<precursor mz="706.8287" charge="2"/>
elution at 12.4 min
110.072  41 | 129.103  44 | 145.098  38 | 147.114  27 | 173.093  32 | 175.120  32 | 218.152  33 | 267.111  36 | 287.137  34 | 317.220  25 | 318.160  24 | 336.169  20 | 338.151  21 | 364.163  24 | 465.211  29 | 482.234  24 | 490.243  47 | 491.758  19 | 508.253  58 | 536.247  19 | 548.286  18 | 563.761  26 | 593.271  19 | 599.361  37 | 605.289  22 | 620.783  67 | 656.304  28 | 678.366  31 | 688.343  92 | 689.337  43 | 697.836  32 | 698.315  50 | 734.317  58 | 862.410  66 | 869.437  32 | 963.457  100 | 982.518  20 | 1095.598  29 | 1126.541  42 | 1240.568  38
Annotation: 175.12 -> y(1); 490.24 -> y(3); 734.32 -> y(5); 862.41 -> y(6); 963.46 -> y(7); 482.23 -> y(7)++; 563.76 -> y(8)++; 1240.57 -> y(9); 620.78 -> y(9)++; 656.30 -> y(10)++; 173.09 -> b(2); 287.14 -> b(3); 145.10 -> a(2); 698.32 -> prec-NH3++
Sequence: TANYTKEDWER (0.99)
Modified residues: none
Molecular formula: C61H89N17O22
Error: +4.3 ppm
Intensity explained: 43%
Bond coverage: 8 of 10
From protein: DNA-binding domain protein (DEACI_0464, A0A8S0VWX9)
Protein positions: 156-166
Species: Acididesulfobacillus acetoxydans
Order not fixed by the main ion series: E7-D8, W9-E10

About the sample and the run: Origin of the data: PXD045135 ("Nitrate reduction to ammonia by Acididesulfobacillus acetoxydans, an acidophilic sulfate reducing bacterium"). Sample: Acididesulfobacillus acetoxydans. The sample: strain: DSM 29876; material: cells; medium: anoxic basal medium with glycerol and yeast extract; time: mid-exponential phase; treatment: nitrate as electron acceptor (20 mM nitrate). Digestion: trypsin. The mass spectrometer used was Orbitrap Exploris 480, with HCD as the fragmentation method.